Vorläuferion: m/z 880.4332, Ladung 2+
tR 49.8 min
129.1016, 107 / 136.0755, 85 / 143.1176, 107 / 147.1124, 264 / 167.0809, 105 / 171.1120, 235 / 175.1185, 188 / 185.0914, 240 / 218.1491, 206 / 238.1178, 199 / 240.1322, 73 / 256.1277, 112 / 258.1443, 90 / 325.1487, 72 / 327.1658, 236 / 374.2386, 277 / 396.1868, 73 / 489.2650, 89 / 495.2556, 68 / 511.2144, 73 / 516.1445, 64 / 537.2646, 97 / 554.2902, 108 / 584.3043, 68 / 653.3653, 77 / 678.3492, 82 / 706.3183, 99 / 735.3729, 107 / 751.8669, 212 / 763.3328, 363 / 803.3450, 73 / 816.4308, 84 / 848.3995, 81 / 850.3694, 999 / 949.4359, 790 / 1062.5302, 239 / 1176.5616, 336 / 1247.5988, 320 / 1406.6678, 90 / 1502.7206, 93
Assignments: [(147.1124, "y1 +K"), (218.1491, "y2 +A"), (374.2386, "y4 +GV"), (489.2650, "y5 +D"), (706.3183, "y7 +GC[+57.0215]"), (763.3328, "y8 +G"), (850.3694, "y9 +S"), (949.4359, "y10 +V"), (1062.5302, "y11 +L"), (1176.5616, "y12 +N"), (1247.5988, "y13 +A"), (1502.7206, "y16 +PSA"), (751.8669, "y16++"), (171.1120, "b2 +GL"), (258.1443, "b3 +S"), (584.3043, "b7"), (129.1016, "y1-H2O"), (240.1322, "b3-H2O"), (495.2556, "b6-H2O"), (143.1176, "a2"), (167.0809, "int. SP-H2O"), (185.0914, "int. SP"), (238.1178, "int. PSA-H2O"), (256.1277, "int. PSA"), (327.1658, "int. PSAA"), (554.2902, "int. PSAANL")]
Candidates, best first:
- GLSPSAANLVSGGC[+57.0215]DGVAK, probability 99%
Modified residues: carbamidomethylation on C14 | Elemental formula: C72H122N22O27S | Calculated mass: 1758.8570 Da | Precursor mass error: -3.0 ppm | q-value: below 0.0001 | Protein: Pre-mRNA processing factor 4 (PRP4)-like domain-containing protein (PANT1444_LOCUS7711, A0A7S0HHR4) | Species: Phaeocystis antarctica | Order not fixed by the main ion series: G1-L2, P4-A6, G13-C14, G16-V17

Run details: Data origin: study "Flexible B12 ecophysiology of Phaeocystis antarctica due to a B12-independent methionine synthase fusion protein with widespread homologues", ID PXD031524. Sample source (organism): Phaeocystis antarctica. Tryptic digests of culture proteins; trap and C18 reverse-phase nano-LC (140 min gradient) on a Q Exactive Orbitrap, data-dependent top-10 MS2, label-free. enzyme=trypsin. The mass spectrometer was Q Exactive.